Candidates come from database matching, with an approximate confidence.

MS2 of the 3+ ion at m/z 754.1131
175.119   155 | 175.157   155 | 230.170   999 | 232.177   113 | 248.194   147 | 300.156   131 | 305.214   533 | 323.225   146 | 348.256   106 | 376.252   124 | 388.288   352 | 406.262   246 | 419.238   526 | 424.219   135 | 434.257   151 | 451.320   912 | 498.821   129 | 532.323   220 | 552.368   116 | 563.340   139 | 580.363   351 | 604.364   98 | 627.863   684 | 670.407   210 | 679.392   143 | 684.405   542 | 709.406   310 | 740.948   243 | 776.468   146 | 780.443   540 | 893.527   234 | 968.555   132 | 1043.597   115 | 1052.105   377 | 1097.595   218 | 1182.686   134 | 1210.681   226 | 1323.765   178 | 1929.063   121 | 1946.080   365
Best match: (tmtpro)-TSK(tmtpro)AEELLAEEK(tmtpro) [0.99]
Modified residues: a TMTpro tag on the N-terminus, a TMTpro tag on K3 and a TMTpro tag on K12
Chemical formula: C81[13C]21H173N17[15N]6O32
Calculated monoisotopic mass: 2259.3144 Da
Precursor mass error: +1.4 ppm
Share of listed intensity explained: 46%
Backbone bonds with an ion: 9 of 11
Species: Rattus norvegicus
Measured neutral mass: 2259.317 Da
Order not shown by the fragments: S2-A4
Peak identities:
175.119   155 "unknown" | 175.157   155 "unknown" | 230.170   999 "unknown" | 232.177   113 "unknown" | 248.194   147 "unknown" | 300.156   131 "unknown" | 305.214   533 "tag ion" | 323.225   146 "unknown" | 348.256   106 "unknown" | 376.252   124 "unknown" | 388.288   352 "unknown" | 406.262   246 "b1" | 419.238   526 "unknown" | 424.219   135 "unknown" | 434.257   151 "unknown" | 451.320   912 "y1" | 498.821   129 "b4^2" | 532.323   220 "unknown" | 552.368   116 "unknown" | 563.340   139 "b5^2" | 580.363   351 "y2" | 604.364   98 "unknown" | 627.863   684 "b6^2" | 670.407   210 "unknown" | 679.392   143 "unknown" | 684.405   542 "b7^2" | 709.406   310 "y3" | 740.948   243 "b8^2" | 776.468   146 "b9^2" | 780.443   540 "y4" | 893.527   234 "y5" | 968.555   132 "unknown" | 1043.597   115 "unknown" | 1052.105   377 "unknown" | 1097.595   218 "unknown" | 1182.686   134 "unknown" | 1210.681   226 "unknown" | 1323.765   178 "unknown" | 1929.063   121 "unknown" | 1946.080   365 "unknown"

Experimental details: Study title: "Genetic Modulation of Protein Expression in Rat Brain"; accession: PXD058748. Sample origin: Rattus norvegicus. The sample: material: whole brain. The peptides result from digestion with trypsin. The instrument was Orbitrap Fusion, and the fragmentation method was HCD.